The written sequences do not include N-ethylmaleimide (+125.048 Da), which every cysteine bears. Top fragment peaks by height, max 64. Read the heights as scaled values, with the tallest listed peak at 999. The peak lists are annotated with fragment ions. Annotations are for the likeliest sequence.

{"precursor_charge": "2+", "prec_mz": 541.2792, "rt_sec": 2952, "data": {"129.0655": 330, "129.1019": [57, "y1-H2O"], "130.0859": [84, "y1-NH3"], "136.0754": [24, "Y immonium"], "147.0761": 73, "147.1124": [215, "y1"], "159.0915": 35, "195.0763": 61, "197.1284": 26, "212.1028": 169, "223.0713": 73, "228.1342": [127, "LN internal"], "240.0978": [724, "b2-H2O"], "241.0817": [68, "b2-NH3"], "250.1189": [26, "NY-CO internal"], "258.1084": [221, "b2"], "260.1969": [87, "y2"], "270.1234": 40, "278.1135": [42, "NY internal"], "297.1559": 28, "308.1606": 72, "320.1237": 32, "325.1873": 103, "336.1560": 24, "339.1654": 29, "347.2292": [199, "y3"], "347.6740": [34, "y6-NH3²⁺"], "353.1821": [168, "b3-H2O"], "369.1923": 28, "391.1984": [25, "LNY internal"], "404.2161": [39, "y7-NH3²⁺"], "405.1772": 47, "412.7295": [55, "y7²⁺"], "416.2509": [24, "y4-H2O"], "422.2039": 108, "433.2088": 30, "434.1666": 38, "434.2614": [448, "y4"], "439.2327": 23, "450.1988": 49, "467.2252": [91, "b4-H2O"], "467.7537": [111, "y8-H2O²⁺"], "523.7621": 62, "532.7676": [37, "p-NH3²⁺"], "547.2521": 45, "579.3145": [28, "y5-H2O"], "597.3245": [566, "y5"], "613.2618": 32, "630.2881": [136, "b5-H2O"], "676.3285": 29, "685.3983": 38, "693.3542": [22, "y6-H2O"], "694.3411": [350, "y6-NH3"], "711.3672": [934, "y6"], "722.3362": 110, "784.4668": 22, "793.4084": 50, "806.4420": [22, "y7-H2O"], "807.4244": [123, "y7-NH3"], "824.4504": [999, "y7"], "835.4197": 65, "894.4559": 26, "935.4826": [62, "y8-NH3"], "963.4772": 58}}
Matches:
1) EQLNYSSIK [99%]
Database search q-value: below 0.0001
Peptide ends: one end was not made by the enzyme
Order taken from the database: E1-Q2

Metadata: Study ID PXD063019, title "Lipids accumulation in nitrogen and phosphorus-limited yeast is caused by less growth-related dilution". The study covers Yarrowia lipolytica and Rhodotorula toruloides. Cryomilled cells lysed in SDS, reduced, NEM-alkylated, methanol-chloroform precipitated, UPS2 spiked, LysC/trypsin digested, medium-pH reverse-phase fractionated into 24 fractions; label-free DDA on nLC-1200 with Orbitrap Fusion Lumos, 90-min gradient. Conditions of this sample: strain: IFO0880; material: cells; method: label-free data-dependent acquisition, Orbitrap Fusion Lumos. The protein sample was treated with trypsin for digestion. Fragmented by HCD.